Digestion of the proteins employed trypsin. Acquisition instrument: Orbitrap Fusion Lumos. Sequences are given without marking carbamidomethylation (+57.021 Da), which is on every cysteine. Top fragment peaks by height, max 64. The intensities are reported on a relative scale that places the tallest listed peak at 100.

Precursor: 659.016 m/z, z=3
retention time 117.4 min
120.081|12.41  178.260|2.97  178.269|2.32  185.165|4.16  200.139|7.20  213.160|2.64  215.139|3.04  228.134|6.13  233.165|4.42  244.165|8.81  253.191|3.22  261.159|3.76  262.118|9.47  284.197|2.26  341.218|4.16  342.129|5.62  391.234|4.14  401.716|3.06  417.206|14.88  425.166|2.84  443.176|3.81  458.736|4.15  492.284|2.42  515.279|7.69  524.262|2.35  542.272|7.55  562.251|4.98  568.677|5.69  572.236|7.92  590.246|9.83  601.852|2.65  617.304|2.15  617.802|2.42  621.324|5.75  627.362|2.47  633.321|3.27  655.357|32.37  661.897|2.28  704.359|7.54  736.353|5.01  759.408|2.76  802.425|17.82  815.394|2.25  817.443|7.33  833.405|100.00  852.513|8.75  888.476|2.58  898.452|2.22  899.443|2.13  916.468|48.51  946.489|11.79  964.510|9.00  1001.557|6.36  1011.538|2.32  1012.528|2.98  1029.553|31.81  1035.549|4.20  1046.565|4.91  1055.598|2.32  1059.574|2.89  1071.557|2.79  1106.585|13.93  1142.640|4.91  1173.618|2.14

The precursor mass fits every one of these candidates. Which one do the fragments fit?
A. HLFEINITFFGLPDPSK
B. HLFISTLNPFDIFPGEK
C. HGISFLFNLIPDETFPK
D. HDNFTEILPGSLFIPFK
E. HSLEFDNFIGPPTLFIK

Answer: C

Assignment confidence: 0.99
Ions assigned:
* 120.081 = imm. F
* 200.139 = int NL-CO
* 228.134 = int NL
* 233.165 = int FL-CO
* 244.165 = y2
* 261.159 = int FL
* 262.118 = int FN
* 341.218 = int NLI
* 342.129 = int PDE
* 391.234 = y3
* 401.716 = b7++
* 417.206 = y7++
* 443.176 = int PDET
* 458.736 = b8++
* 492.284 = y4
* 515.279 = b9++
* 524.262 = b5-H2O
* 542.272 = b5
* 590.246 = int PDETF
* 621.324 = y5
* 627.362 = a6
* 655.357 = b6
* 736.353 = y6
* 802.425 = b7
* 815.394 = y7-H2O
* 833.405 = y7
* 888.476 = a8
* 898.452 = b8-H2O
* 899.443 = b8-NH3
* 916.468 = b8
* 946.489 = y8
* 1001.557 = a9
* 1011.538 = b9-H2O
* 1012.528 = b9-NH3
* 1029.553 = b9
* 1059.574 = y9
* 1142.640 = b10
* 1173.618 = y10